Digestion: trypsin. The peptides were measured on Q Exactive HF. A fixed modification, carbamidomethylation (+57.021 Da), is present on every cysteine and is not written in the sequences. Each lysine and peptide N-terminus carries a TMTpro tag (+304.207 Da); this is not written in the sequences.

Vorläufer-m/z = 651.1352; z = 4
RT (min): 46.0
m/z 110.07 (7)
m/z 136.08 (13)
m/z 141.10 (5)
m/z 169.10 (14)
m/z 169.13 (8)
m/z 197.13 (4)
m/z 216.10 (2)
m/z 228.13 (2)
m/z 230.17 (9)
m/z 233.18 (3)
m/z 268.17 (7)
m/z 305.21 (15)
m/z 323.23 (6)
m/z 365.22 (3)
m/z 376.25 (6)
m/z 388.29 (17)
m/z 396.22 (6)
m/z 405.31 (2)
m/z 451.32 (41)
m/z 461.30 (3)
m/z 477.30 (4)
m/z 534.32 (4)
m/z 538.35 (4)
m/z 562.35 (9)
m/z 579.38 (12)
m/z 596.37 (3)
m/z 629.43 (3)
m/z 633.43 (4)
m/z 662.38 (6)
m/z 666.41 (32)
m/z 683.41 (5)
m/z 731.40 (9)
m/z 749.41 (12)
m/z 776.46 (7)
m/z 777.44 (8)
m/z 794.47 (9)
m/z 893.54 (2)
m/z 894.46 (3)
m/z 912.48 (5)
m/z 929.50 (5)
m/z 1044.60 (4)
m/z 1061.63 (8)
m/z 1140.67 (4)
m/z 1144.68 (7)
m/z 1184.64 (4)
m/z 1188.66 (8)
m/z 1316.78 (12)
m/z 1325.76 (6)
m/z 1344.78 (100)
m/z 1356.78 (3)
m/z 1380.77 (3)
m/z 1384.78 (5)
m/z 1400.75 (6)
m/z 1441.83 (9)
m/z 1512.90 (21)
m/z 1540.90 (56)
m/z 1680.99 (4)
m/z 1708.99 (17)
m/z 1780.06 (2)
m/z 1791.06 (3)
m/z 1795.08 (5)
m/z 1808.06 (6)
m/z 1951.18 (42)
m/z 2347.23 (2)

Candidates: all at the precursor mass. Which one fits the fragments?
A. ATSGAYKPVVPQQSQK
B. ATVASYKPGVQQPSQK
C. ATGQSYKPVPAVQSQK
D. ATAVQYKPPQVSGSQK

C fits best. b and y ion matches: 7 for A, 5 for B, 17 for C and 5 for D.

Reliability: secure
Ion assignments: {"136.08": "imm(Y)", "141.10": "internal PA-CO", "169.10": "internal PA", "169.13": "internal PV-CO", "197.13": "internal PV", "216.10": "internal QS", "228.13": "internal VQ", "268.17": "internal VPA", "305.21": "whole tag", "365.22": "internal PVPA", "376.25": "b1", "396.22": "internal PAVQ", "451.32": "y1", "477.30": "b2", "534.32": "b3", "562.35": "y2-NH3", "579.38": "y2", "596.37": "internal YK", "629.43": "internal KPV", "662.38": "b4", "666.41": "y3", "683.41": "internal SYK", "731.40": "b5-H2O", "749.41": "b5", "776.46": "y4-H2O", "777.44": "y4-NH3", "794.47": "y4", "893.54": "y5", "894.46": "b6-H2O", "912.48": "b6", "1044.60": "y7-NH3", "1061.63": "y7", "1316.78": "a7", "1344.78": "b7", "1441.83": "b8", "1512.90": "a9", "1540.90": "b9", "1680.99": "a11", "1708.99": "b11", "1780.06": "a12", "1808.06": "b12"}